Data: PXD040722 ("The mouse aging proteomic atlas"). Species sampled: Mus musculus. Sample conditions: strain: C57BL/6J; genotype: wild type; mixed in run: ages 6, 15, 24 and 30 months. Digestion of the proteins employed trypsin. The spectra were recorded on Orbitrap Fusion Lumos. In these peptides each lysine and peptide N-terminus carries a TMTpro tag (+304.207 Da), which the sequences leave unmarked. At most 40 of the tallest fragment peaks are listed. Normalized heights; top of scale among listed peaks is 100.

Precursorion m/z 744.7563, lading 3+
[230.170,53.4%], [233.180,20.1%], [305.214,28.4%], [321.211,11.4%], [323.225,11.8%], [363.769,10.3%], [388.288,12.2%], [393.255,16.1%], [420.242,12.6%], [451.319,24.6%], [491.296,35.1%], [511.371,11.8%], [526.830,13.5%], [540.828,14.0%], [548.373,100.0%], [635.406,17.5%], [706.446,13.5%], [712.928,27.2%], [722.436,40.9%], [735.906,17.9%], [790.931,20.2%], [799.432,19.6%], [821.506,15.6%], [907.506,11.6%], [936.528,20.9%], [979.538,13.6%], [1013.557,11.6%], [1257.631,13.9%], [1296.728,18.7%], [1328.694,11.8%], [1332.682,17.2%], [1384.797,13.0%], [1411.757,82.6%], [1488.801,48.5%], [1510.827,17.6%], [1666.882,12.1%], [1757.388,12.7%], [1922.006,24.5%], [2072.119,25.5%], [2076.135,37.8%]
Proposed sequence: DKEVTDDVSSPK (firm)
Chemical formula: C78[13C]21H165N17[15N]6O33; Error: +0.2 ppm; Backbone bonds with an ion: 9 of 11; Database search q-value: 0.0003; Protein match: Triadin (Trdn, E9Q9K5); Protein positions: 633-644; Taxon: Mus musculus; Observed mass: 2231.247 Da; Stretches of unproven order: K2-E3, T5-D6
Assigned peaks: 451.319 = y1; 548.373 = y2; 635.406 = y3; 722.436 = y4; 821.506 = y5; 936.528 = y6; 420.242 = b1; 491.296 = b3^2; 540.828 = b4^2; 1296.728 = b6; 1411.757 = b7; 1510.827 = b8; 799.432 = b9^2; 1666.882 = b10-H2O; 305.214 = tag ion